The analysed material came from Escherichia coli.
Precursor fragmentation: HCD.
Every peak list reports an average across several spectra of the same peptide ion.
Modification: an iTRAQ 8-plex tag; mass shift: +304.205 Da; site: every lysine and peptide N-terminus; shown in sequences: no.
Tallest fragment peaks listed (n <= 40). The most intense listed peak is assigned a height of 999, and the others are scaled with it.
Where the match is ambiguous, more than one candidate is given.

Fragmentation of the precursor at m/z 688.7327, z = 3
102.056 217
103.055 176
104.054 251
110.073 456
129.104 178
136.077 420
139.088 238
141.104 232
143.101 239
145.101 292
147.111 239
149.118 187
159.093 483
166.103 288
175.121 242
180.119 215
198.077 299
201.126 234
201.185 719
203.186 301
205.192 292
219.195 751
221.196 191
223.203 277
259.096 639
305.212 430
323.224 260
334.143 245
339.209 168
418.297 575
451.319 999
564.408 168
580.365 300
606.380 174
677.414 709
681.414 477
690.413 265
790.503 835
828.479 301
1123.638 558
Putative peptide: LSTALFADLFTEK
Assignment confidence: 99%
Mods: only the fixed ones; Elemental formula: C82[13C]14H154N20[15N]2O27; Calculated monoisotopic mass: 2063.1764 Da; Share of listed intensity explained: 40%; Taxon: Escherichia coli
Assignments:
102.056  E immonium
305.212  tag ion
334.143  int(FAD)
418.297  b1
451.319  y1
580.365  y2
606.380  b3
677.414  b4
681.414  y3
790.503  b5
828.479  y4
1123.638  b8